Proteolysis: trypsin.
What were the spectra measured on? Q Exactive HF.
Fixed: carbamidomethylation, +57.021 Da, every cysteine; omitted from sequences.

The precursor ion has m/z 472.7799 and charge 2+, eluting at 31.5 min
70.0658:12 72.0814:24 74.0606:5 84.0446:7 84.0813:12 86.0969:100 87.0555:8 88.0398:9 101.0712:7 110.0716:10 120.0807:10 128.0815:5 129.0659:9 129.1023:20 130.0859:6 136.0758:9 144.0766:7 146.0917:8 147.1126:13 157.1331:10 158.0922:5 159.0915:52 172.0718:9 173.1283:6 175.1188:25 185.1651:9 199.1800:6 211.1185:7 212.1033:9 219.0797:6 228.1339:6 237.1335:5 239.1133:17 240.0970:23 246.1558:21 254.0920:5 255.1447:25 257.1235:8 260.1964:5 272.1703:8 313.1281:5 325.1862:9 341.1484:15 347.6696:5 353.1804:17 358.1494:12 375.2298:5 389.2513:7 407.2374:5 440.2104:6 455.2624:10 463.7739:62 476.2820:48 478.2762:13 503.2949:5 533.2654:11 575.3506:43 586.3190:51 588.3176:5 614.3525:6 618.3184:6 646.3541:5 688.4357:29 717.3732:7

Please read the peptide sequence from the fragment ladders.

Charge 2+ and m/z 472.7799 put the neutral mass of the precursor at 943.545 Da.

Here is the y series, read from the C-terminus and starting from water plus a proton (19.018):
y1 175.1188: +156.1010 = R
y3 389.2513: +214.1325 = a gap that fits L/I + T (order open)
y4 476.2820: +87.0307 = S
y5 575.3506: +99.0686 = V
y6 688.4357: +113.0851 = L/I
Going from the last y ion to the whole peptide (MH+): 256.12 = maybe Q + Q

Sequence with mass gaps: [256.12 Da]LVS[214.1325 Da]R. Mass does not tell L from I, so L stands for either.

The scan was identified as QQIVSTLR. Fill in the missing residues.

QQ weighs 256.117, for the gap of 256.12.
TL weighs 214.132, for the gap of 214.1325.
Its calculated mass is 943.545 Da, and the precursor gives 943.545.

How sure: 0.99
Ion assignments:
  72.0814 V immonium
  74.0606 T immonium
  84.0446 Q-NH3 immonium
  86.0969 L/I immonium
  101.0712 a1
  158.0922 y1-NH3
  175.1188 y1
  239.1133 b2-H2O
  240.0970 b2-NH3
  257.1235 b2
  353.1804 b3-NH3
  389.2513 y3
  463.7739 prec-H2O²⁺
  476.2820 y4
  575.3506 y5
  688.4357 y6